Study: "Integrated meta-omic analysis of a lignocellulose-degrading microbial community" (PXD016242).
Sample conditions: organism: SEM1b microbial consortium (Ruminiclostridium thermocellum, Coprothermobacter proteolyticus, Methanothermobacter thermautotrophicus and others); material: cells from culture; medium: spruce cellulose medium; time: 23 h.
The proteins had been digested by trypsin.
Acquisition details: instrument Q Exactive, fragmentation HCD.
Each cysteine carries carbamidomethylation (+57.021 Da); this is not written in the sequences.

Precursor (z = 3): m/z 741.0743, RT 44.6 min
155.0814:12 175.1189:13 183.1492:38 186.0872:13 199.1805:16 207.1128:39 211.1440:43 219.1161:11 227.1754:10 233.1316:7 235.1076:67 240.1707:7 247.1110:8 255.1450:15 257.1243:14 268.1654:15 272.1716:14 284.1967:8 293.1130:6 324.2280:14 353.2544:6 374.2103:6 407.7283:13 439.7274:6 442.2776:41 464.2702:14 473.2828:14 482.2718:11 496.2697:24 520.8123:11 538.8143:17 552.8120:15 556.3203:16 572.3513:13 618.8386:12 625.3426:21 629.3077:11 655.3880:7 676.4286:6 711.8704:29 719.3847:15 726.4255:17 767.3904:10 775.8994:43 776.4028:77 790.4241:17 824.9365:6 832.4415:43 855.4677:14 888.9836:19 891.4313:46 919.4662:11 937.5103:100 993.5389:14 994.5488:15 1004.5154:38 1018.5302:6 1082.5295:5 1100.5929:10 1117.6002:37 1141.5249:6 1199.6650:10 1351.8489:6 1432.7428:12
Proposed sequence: M(ox)KDKLVM(ox)LIILDGYGINPR
Match probability: 99%
Alternatives: none
Formula: C99H169N25O28S2; Calculated mass: 2220.2010 Da; Intensity explained: 28%; Protein: 2,3-bisphosphoglycerate-independent phosphoglycerate mutase (gpmI, A3DBQ2); Residues: 1-19; Protein's organism: Acetivibrio thermocellus
Peak labels: 175.1189 y(1); 272.1716 y(2); 556.3203 y(5); 719.3847 y(6); 776.4028 y(7); 891.4313 y(8); 1004.5154 y(9); 1117.6002 y(10); 439.7274 b(7)++; 496.2697 b(8)++; 552.8120 b(9)++; 255.1450 y(2)-NH3; 482.2718 y(4)-NH3; 824.9365 b(14)-NH3++; 374.2103 internal M(ox)LI; 473.2828 internal LVM(ox)L